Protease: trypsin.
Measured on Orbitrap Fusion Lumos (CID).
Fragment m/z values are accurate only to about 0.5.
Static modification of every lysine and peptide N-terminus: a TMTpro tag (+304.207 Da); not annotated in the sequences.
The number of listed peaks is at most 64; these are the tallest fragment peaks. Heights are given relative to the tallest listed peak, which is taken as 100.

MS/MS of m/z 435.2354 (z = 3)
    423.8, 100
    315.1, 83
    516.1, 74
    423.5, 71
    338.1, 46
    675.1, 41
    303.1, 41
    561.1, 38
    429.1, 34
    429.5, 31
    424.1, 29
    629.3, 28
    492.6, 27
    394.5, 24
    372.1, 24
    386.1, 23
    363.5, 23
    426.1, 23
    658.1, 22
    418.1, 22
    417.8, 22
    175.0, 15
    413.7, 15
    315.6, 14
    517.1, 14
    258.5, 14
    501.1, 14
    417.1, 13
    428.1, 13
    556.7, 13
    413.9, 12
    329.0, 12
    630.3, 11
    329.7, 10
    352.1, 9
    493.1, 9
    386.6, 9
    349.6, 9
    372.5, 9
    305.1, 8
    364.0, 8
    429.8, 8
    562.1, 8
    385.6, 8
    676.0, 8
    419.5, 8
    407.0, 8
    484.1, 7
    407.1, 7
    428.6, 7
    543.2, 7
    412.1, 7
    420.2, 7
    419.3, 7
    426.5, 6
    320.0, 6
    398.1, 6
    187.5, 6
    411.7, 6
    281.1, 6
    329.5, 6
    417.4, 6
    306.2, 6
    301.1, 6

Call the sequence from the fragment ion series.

Neutral mass 1302.684 Da (precursor m/z 435.2354, 3+).

y ions, from the C-terminus, starting at water plus a proton (19.018):
y1 175.0: +156.0 = R
y2 303.1: +128.1 = Q
y4 561.1: +258.0 = tentatively E + E
y5 675.1: +114.0 = N
Mass difference, last y ion to MH+: 628.6 = residues left unassigned

b ladder as read from the N-terminus, with a proton (1.007) as the base:
b2 516.1: +515.1 = a gap (could be N + P, after taking off the terminal +304.21, in either order)
b3 629.3: +113.2 = L/I

Together the steps give [515.1]LN[258.0]QR, with each open stretch written as its mass. Leu and Ile weigh the same, so both are written L.

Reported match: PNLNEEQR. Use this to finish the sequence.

(tmtpro)-PN weighs 515.303, for the gap of 515.1.
EE weighs 258.085, for the gap of 258.0.
Calculated mass 1302.685 Da; observed 1302.684 Da.

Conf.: fairly confident
Annotation:
516.1: b2
338.1: y5²⁺
675.1: y5
303.1: y2
561.1: y4
429.1: prec-H2O³⁺
629.3: b3
372.1: b4²⁺
175.0: y1
517.1: b2+i
501.1: b6²⁺
630.3: b3+i
562.1: y4+i
676.0: y5+i
281.1: y4²⁺